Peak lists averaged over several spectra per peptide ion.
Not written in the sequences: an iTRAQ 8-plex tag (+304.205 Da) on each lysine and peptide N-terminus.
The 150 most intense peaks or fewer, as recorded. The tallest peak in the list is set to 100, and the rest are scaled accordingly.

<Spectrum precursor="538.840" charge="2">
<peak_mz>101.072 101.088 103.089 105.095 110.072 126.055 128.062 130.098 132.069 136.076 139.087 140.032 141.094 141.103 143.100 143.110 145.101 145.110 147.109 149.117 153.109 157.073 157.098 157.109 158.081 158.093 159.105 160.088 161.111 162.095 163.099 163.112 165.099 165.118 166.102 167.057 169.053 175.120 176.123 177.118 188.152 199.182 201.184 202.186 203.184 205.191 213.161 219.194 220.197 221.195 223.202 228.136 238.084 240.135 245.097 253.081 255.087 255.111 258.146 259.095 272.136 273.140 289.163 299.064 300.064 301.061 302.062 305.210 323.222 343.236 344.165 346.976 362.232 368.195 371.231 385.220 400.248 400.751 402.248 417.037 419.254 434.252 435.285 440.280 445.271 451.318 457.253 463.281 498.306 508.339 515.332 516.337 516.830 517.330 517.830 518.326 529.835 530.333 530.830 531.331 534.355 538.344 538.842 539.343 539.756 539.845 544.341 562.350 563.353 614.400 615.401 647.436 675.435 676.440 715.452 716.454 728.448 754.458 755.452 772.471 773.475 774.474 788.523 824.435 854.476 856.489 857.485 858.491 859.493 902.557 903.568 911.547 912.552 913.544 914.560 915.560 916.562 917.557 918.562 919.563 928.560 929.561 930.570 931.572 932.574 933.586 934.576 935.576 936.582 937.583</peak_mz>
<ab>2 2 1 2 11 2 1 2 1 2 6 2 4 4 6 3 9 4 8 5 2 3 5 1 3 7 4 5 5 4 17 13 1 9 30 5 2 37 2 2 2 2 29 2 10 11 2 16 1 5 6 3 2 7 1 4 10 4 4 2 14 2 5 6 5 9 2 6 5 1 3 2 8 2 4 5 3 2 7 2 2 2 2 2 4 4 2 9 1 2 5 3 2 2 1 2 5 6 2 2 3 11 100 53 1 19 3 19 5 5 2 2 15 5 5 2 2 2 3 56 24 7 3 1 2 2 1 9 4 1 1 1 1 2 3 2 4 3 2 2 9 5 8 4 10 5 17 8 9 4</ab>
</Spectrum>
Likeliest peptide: GTVIINR - almost certain, 99%
Theoretical neutral mass: 1075.6656 Da | Explained intensity: 39% | Bonds covered: 6 of 6 | Protein match: UDP-N-acetylenolpyruvoylglucosamine reductase (murB, P08373) | Residues: 60-66 | Protein's organism: Escherichia coli | Order not shown by the fragments: none
Ion assignments:
175.120,y1
289.163,y2
402.248,y3
515.332,y4
614.400,y5
715.452,y6
362.232,b1
463.281,b2
562.350,b3
675.435,b4
788.523,b5
902.557,b6
157.109,y1-H2O
158.093,y1-NH3
272.136,y2-NH3
385.220,y3-NH3
498.306,y4-NH3
445.271,b2-H2O
544.341,b3-H2O
435.285,a2
534.355,a3
647.436,a4
529.835,parent-H2O^2
530.333,parent-NH3^2
538.842,parent^2
305.210,whole tag
176.123,y1+i
273.140,y2-NH3+i
516.337,y4+i
530.830,parent-NH3^2+i
531.331,parent-NH3^2+2i
539.343,parent^2+i
539.845,parent^2+2i
563.353,b3+i
615.401,y5+i
676.440,b4+i
716.454,y6+i
903.568,b6+i

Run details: In terms of species, the sample is from Escherichia coli. Fragmentation technique: HCD.